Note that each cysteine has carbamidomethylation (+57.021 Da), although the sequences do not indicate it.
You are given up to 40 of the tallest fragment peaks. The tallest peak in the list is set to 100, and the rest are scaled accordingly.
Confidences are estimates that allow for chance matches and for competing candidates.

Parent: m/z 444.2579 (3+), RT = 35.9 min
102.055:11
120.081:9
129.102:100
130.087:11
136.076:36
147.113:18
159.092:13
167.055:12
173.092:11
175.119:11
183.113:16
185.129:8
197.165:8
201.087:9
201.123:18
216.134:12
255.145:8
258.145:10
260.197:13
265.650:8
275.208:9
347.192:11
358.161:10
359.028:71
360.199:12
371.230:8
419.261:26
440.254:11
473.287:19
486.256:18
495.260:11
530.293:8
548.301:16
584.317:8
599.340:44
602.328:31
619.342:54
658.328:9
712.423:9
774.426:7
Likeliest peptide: KLEDLIAEGSKK, probability 99%
PTMs: none
Theoretical neutral mass: 1329.7504 Da
Precursor error: +1.1 ppm
Intensity explained: 49%
Cleavages seen: 8 of 11
Precursor neutral mass: 1329.752 Da
Order not shown by the fragments: K1-E3, G9-S10
Explained peaks:
  102.055 imm E
  129.102 y1-18
  130.087 y1-17
  147.113 y1
  265.650 y5-18^2
  275.208 y2
  358.161 int(LED)
  371.230 b3
  419.261 y4
  486.256 b4
  530.293 y5-18
  548.301 y5
  584.317 b11-17^2
  599.340 b5
  619.342 y6
  712.423 b6

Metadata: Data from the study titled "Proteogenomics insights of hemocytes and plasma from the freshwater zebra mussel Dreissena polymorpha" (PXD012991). The sample comes from Dreissena polymorpha. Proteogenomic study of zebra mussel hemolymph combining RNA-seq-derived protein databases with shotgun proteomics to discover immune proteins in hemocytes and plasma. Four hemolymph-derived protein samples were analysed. Digestion protease: trypsin. Note that the instrument was Q Exactive.